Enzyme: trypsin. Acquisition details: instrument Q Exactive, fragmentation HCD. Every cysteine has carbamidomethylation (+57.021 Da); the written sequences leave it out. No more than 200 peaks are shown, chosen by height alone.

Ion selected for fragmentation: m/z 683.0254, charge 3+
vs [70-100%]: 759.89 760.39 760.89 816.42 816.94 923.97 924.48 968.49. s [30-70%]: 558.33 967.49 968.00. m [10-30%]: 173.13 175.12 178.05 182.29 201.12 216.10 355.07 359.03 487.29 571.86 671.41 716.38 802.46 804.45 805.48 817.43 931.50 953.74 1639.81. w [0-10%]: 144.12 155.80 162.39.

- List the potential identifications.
  - LSSQLSSREQEMIALQAR [99%]

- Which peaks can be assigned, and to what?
  173.13 = a2, 175.12 = y1, 201.12 = b2, 216.10 = internal-SQ, 487.29 = y4, 558.33 = y5, 671.41 = y6, 716.38 = y12(2+), 759.89 = y13(2+), 760.39 = y13(2+) M+1, 760.89 = y13(2+) M+2, 802.46 = y7, 816.42 = y14(2+), 923.97 = y16(2+), 924.48 = y16(2+) M+1, 931.50 = y8, 967.49 = y17(2+), 968.00 = y17(2+) M+1

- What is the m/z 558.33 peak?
  The peak at m/z 558.33 is assigned to y5, which represents the last 5 residues (ALQAR), charge 1+.

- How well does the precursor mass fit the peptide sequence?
  Calc. m/z 683.0249, error +0.8 ppm.

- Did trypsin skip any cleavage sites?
  It contains 1, located after R8.

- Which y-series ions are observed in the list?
  y1, y4, y5, y6, y7, y8, y12, y13, y14, y16 and y17.